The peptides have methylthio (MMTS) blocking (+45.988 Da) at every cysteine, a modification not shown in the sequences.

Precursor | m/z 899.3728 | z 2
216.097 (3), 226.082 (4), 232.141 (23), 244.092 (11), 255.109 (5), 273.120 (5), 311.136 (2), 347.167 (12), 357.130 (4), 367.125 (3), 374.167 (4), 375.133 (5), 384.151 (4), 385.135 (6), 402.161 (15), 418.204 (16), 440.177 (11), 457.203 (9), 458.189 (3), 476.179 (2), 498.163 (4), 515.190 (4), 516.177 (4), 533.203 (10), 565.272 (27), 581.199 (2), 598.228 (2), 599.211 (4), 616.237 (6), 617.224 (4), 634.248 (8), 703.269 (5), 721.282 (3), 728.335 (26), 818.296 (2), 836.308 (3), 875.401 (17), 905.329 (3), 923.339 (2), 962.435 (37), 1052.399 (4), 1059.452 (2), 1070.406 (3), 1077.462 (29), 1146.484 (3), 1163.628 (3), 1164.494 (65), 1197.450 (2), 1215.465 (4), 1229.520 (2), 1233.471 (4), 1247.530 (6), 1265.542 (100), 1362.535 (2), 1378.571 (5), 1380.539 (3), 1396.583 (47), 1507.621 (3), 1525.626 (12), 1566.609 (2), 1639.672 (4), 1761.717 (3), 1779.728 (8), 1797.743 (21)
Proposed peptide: GTNEMTSDSFYFADGR
Match probability: 99%
Runners-up: n/a
Modified residues: none; Error: -0.1 ppm; Matched intensity: 91%; Bond coverage: 13 of 15; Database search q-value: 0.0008; Taxon: Trypanosoma brucei; Residues whose order the peaks leave open: G1-T2, G15-R16
Peak assignments:
232.141 → y2
347.167 → y3
418.204 → y4
565.272 → y5
728.335 → y6
875.401 → y7
962.435 → y8
1077.462 → y9
1164.494 → y10
1265.542 → y11
1396.583 → y12
1525.626 → y13
1639.672 → y14
273.120 → b3
402.161 → b4
533.203 → b5
634.248 → b6
721.282 → b7
836.308 → b8
923.339 → b9
1070.406 → b10
1233.471 → b11
1380.539 → b12
1566.609 → b14
1059.452 → y9-18
1146.484 → y10-18
1247.530 → y11-18
1378.571 → y12-18
1507.621 → y13-18
255.109 → b3-18
384.151 → b4-18
385.135 → b4-17
515.190 → b5-18
516.177 → b5-17
616.237 → b6-18
617.224 → b6-17
703.269 → b7-18
818.296 → b8-18
905.329 → b9-18
1052.399 → b10-18
1215.465 → b11-18
1362.535 → b12-18
374.167 → a4
1797.743 → parent
216.097 → internal TN
226.082 → internal NE-18
244.092 → internal NE
375.133 → internal NEM
476.179 → internal TNEM

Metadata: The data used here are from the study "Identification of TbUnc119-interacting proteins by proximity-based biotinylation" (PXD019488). Biological source: Trypanosoma brucei. Streptavidin bead pull-down of biotinylated proteins; TCEP reduction, MMTS alkylation, overnight on-bead trypsin digestion, desalting; Eksigent nanoLC trap-elute chip LC on TripleTOF 5600 in information-dependent acquisition. Sample details: strain: procyclic form; material: cells; genotype: N-terminal BioID2 fusion of TbUnc119 (3HA-BioID2-TbUnc119), cumate-inducible; treatment: proximity biotinylation bait: TbUnc119; extract: streptavidin affinity-purified biotinylated proteins, on-bead trypsin digest. The peptides come from proteins digested with trypsin. Spectra were acquired on TripleTOF 5600.